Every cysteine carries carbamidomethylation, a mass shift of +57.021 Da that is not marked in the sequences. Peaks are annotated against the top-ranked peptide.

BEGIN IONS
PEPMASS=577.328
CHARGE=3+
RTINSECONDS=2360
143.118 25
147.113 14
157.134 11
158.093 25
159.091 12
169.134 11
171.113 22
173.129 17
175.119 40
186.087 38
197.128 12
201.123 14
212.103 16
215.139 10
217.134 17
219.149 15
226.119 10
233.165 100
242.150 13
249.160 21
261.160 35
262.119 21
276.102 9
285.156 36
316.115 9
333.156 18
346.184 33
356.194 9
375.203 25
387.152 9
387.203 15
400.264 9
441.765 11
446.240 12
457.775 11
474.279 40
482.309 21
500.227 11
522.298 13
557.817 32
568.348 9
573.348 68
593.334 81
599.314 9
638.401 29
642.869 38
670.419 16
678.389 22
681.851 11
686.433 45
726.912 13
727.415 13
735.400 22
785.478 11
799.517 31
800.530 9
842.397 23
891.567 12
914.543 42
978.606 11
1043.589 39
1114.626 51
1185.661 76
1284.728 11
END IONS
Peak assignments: 175.119 = y1; 346.184 = y3; 474.279 = y4; 573.348 = y5; 686.433 = y6; 799.517 = y7; 400.264 = y7^2+; 914.543 = y8; 457.775 = y8^2+; 1043.589 = y9; 522.298 = y9^2+; 1114.626 = y10; 557.817 = y10^2+; 1185.661 = y11; 593.334 = y11^2+; 1284.728 = y12; 642.869 = y12^2+; 678.389 = y13^2+; 261.160 = b2; 375.203 = b3; 446.240 = b4; 158.093 = y1-17; 599.314 = b6-17; 233.165 = a2; 143.118 = int AV-28; 171.113 = int AV; 186.087 = int NA; 242.150 = int AVA; 262.119 = int FN; 285.156 = int NAV; 316.115 = int AED; 333.156 = int FNA; 356.194 = int NAVA; 387.152 = int AAED
Candidate peptides:
  LFNAVAAEDLIVKGNR (confidence 99%)
Elemental formula: C77H128N22O23
Calculated mass: 1728.9523 Da
Share of listed intensity explained: 72%
Precursor neutral mass: 1728.962 Da
Order taken from the database: L1-F2, G14-N15

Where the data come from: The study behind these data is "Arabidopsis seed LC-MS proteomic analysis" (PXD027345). Source organism: Arabidopsis thaliana. Peptides were generated by digestion with trypsin. Note that the data were acquired on Q Exactive HF with HCD fragmentation.